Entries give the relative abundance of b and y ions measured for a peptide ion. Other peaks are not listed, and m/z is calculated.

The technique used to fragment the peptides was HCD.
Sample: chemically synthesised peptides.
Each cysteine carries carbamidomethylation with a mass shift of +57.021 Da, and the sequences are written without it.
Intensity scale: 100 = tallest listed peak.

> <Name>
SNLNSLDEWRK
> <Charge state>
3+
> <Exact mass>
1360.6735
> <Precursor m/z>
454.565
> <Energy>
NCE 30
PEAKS
m/z: 147.113 h: 9 ann: y1 / m/z: 202.082 h: 86 ann: b2 / m/z: 245.150 h: 4 ann: y3^2 / m/z: 303.214 h: 9 ann: y2 / m/z: 309.672 h: 7 ann: y4^2 /
m/z: 315.166 h: 19 ann: b3 / m/z: 423.727 h: 22 ann: y6^2 / m/z: 429.209 h: 1 ann: b4 / m/z: 467.243 h: 83 ann: y7^2 / m/z: 489.293 h: 33 ann: y3 /
m/z: 516.241 h: 19 ann: b5 / m/z: 524.265 h: 71 ann: y8^2 / m/z: 580.807 h: 64 ann: y9^2 / m/z: 618.336 h: 38 ann: y4 / m/z: 629.325 h: 36 ann: b6 /
m/z: 637.828 h: 10 ann: y10^2 / m/z: 733.363 h: 100 ann: y5 / m/z: 846.447 h: 29 ann: y6 / m/z: 933.479 h: 40 ann: y7 / m/z: 1047.522 h: 17 ann: y8
END

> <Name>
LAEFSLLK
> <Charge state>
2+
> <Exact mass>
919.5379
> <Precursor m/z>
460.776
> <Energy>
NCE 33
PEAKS
m/z: 147.113 h: 20 ann: y1 / m/z: 185.128 h: 46 ann: b2 / m/z: 260.197 h: 33 ann: y2 / m/z: 314.171 h: 5 ann: b3 / m/z: 373.281 h: 12 ann: y3 /
m/z: 460.313 h: 32 ann: y4 / m/z: 548.271 h: 7 ann: b5 / m/z: 607.381 h: 37 ann: y5 / m/z: 661.356 h: 3 ann: b6 / m/z: 736.424 h: 85 ann: y6 /
m/z: 807.461 h: 100 ann: y7
END

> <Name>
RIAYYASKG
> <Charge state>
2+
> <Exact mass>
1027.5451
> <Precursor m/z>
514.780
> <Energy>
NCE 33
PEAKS
m/z: 204.134 h: 41 ann: y2 / m/z: 270.192 h: 2 ann: b2 / m/z: 291.166 h: 21 ann: y3 / m/z: 334.182 h: 1 ann: b5^2 / m/z: 341.230 h: 6 ann: b3 /
m/z: 362.203 h: 5 ann: y4 / m/z: 369.700 h: 2 ann: b6^2 / m/z: 413.216 h: 2 ann: b7^2 / m/z: 504.293 h: 37 ann: b4 / m/z: 525.267 h: 3 ann: y5 /
m/z: 667.356 h: 60 ann: b5 / m/z: 738.393 h: 96 ann: b6 / m/z: 759.367 h: 1 ann: y7 / m/z: 825.425 h: 100 ann: b7
END

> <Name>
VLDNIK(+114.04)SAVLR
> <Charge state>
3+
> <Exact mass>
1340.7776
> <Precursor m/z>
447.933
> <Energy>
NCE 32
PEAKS
m/z: 175.119 h: 12 ann: y1 / m/z: 213.160 h: 12 ann: b2 / m/z: 288.203 h: 11 ann: y2 / m/z: 328.187 h: 3 ann: b3 / m/z: 387.271 h: 14 ann: y3 /
m/z: 394.243 h: 6 ann: y6^2 / m/z: 442.230 h: 7 ann: b4 / m/z: 450.785 h: 10 ann: y7^2 / m/z: 458.309 h: 23 ann: y4 / m/z: 507.806 h: 3 ann: y8^2 /
m/z: 545.341 h: 100 ann: y5 / m/z: 555.314 h: 7 ann: b5 / m/z: 584.340 h: 1 ann: b10^2 / m/z: 621.862 h: 2 ann: y10^2 / m/z: 787.478 h: 35 ann: y6 /
m/z: 900.562 h: 9 ann: y7 / m/z: 1014.605 h: 3 ann: y8 / m/z: 1129.632 h: 1 ann: y9
END

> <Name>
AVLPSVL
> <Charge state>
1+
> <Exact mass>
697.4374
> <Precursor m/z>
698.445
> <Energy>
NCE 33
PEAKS
m/z: 132.102 h: 1 ann: y1 / m/z: 171.113 h: 17 ann: b2 / m/z: 231.170 h: 16 ann: y2 / m/z: 284.197 h: 10 ann: b3 / m/z: 318.202 h: 7 ann: y3 /
m/z: 381.250 h: 2 ann: b4 / m/z: 415.255 h: 100 ann: y4 / m/z: 468.282 h: 3 ann: b5 / m/z: 528.339 h: 15 ann: y5 / m/z: 567.350 h: 3 ann: b6
END

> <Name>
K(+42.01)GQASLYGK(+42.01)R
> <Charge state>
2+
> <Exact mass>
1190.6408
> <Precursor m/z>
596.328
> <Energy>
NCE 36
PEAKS
m/z: 175.119 h: 24 ann: y1 / m/z: 228.134 h: 52 ann: b2 / m/z: 345.224 h: 4 ann: y2 / m/z: 356.193 h: 56 ann: b3 / m/z: 402.246 h: 41 ann: y3 /
m/z: 427.230 h: 7 ann: b4 / m/z: 514.262 h: 1 ann: b5 / m/z: 565.309 h: 57 ann: y4 / m/z: 678.393 h: 36 ann: y5 / m/z: 765.425 h: 100 ann: y6 /
m/z: 836.462 h: 90 ann: y7 / m/z: 964.521 h: 34 ann: y8 / m/z: 1021.543 h: 71 ann: y9
END

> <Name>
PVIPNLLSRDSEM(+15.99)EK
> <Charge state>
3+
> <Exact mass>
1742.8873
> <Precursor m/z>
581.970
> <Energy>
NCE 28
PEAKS
m/z: 147.113 h: 2 ann: y1 / m/z: 197.128 h: 48 ann: b2 / m/z: 310.213 h: 13 ann: b3 / m/z: 423.191 h: 1 ann: y3 / m/z: 639.265 h: 2 ann: y5 /
m/z: 669.322 h: 2 ann: y11^2 / m/z: 717.848 h: 100 ann: y12^2 / m/z: 774.390 h: 47 ann: y13^2 / m/z: 823.925 h: 11 ann: y14^2
END

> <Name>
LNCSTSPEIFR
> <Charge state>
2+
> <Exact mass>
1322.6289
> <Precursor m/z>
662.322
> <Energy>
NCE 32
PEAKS
m/z: 175.119 h: 14 ann: y1 / m/z: 228.134 h: 49 ann: b2 / m/z: 322.187 h: 19 ann: y2 / m/z: 331.187 h: 7 ann: y5^2 / m/z: 374.703 h: 1 ann: y6^2 /
m/z: 388.165 h: 21 ann: b3 / m/z: 435.271 h: 16 ann: y3 / m/z: 548.758 h: 6 ann: y9^2 / m/z: 564.314 h: 4 ann: y4 / m/z: 605.780 h: 1 ann: y10^2 /
m/z: 661.367 h: 100 ann: y5 / m/z: 748.399 h: 70 ann: y6 / m/z: 849.446 h: 81 ann: y7 / m/z: 936.479 h: 99 ann: y8 / m/z: 1096.509 h: 76 ann: y9 /
m/z: 1210.552 h: 8 ann: y10
END

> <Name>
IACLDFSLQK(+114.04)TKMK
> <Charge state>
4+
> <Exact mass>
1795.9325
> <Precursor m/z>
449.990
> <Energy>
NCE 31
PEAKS
m/z: 147.113 h: 35 ann: y1 / m/z: 185.128 h: 21 ann: b2 / m/z: 254.152 h: 21 ann: y4^2 / m/z: 278.153 h: 27 ann: y2 / m/z: 345.159 h: 73 ann: b3 /
m/z: 375.221 h: 9 ann: y5^2 / m/z: 406.248 h: 7 ann: y3 / m/z: 408.897 h: 4 ann: y9^3 / m/z: 439.250 h: 27 ann: y6^2 / m/z: 458.243 h: 13 ann: b4 /
m/z: 495.792 h: 65 ann: y7^2 / m/z: 507.296 h: 26 ann: y4 / m/z: 538.278 h: 8 ann: y12^3 / m/z: 539.308 h: 100 ann: y8^2 / m/z: 573.270 h: 38 ann: b5 /
m/z: 612.842 h: 46 ann: y9^2 / m/z: 670.356 h: 28 ann: y10^2 / m/z: 720.339 h: 3 ann: b6 / m/z: 726.898 h: 25 ann: y11^2 / m/z: 749.434 h: 41 ann: y5 /
m/z: 806.913 h: 4 ann: y12^2 / m/z: 877.492 h: 24 ann: y6 / m/z: 990.576 h: 7 ann: y7 / m/z: 1077.609 h: 6 ann: y8
END

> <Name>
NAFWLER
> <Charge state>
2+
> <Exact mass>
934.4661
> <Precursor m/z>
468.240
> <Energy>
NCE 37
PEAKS
m/z: 175.119 h: 52 ann: y1 / m/z: 186.087 h: 25 ann: b2 / m/z: 304.162 h: 19 ann: y2 / m/z: 333.156 h: 14 ann: b3 / m/z: 417.246 h: 54 ann: y3 /
m/z: 603.325 h: 100 ann: y4 / m/z: 750.393 h: 76 ann: y5 / m/z: 821.430 h: 10 ann: y6
END

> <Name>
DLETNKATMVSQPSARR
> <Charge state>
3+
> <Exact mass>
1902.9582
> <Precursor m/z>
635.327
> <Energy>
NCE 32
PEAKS
m/z: 175.119 h: 17 ann: y1 / m/z: 229.118 h: 51 ann: b2 / m/z: 293.675 h: 11 ann: y5^2 / m/z: 357.704 h: 2 ann: y6^2 / m/z: 358.161 h: 17 ann: b3 /
m/z: 401.220 h: 7 ann: y7^2 / m/z: 402.257 h: 1 ann: y3 / m/z: 437.219 h: 1 ann: b8^2 / m/z: 450.754 h: 4 ann: y8^2 / m/z: 459.209 h: 4 ann: b4 /
m/z: 489.289 h: 2 ann: y4 / m/z: 502.740 h: 2 ann: b9^2 / m/z: 516.274 h: 28 ann: y9^2 / m/z: 566.798 h: 32 ann: y10^2 / m/z: 586.342 h: 21 ann: y5 /
m/z: 602.317 h: 80 ann: y11^2 / m/z: 666.364 h: 41 ann: y12^2 / m/z: 714.401 h: 3 ann: y6 / m/z: 723.386 h: 54 ann: y13^2 / m/z: 772.384 h: 4 ann: b7 /
m/z: 773.910 h: 100 ann: y14^2 / m/z: 801.433 h: 7 ann: y7 / m/z: 838.431 h: 87 ann: y15^2 / m/z: 865.431 h: 2 ann: b16^2 / m/z: 873.431 h: 4 ann: b8 /
m/z: 1004.472 h: 3 ann: b9 / m/z: 1132.589 h: 2 ann: y10 / m/z: 1502.716 h: 1 ann: b14
END

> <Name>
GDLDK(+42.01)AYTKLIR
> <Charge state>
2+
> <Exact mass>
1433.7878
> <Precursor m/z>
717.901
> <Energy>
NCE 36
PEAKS
m/z: 173.056 h: 5 ann: b2 / m/z: 175.119 h: 24 ann: y1 / m/z: 286.140 h: 20 ann: b3 / m/z: 288.203 h: 10 ann: y2 / m/z: 397.250 h: 2 ann: y6^2 /
m/z: 401.167 h: 7 ann: b4 / m/z: 401.287 h: 15 ann: y3 / m/z: 432.769 h: 3 ann: y7^2 / m/z: 517.821 h: 23 ann: y8^2 / m/z: 529.382 h: 15 ann: y4 /
m/z: 571.272 h: 5 ann: b5 / m/z: 575.335 h: 14 ann: y9^2 / m/z: 630.430 h: 35 ann: y5 / m/z: 631.877 h: 9 ann: y10^2 / m/z: 642.309 h: 3 ann: b6 /
m/z: 793.493 h: 79 ann: y6 / m/z: 805.373 h: 1 ann: b7 / m/z: 864.530 h: 100 ann: y7 / m/z: 1034.636 h: 34 ann: y8 / m/z: 1147.599 h: 2 ann: b10 /
m/z: 1149.663 h: 34 ann: y9 / m/z: 1262.747 h: 2 ann: y10
END

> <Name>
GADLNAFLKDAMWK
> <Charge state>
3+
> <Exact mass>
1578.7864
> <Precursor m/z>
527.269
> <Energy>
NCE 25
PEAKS
m/z: 129.066 h: 18 ann: b2 / m/z: 147.113 h: 2 ann: y1 / m/z: 244.093 h: 8 ann: b3 / m/z: 333.192 h: 2 ann: y2 / m/z: 446.241 h: 1 ann: y7^2 /
m/z: 519.776 h: 3 ann: y8^2 / m/z: 535.270 h: 2 ann: y4 / m/z: 555.294 h: 5 ann: y9^2 / m/z: 612.316 h: 24 ann: y10^2 / m/z: 650.297 h: 2 ann: y5 /
m/z: 668.858 h: 24 ann: y11^2 / m/z: 726.371 h: 100 ann: y12^2 / m/z: 778.392 h: 2 ann: y6 / m/z: 891.476 h: 2 ann: y7 / m/z: 1038.544 h: 2 ann: y8
END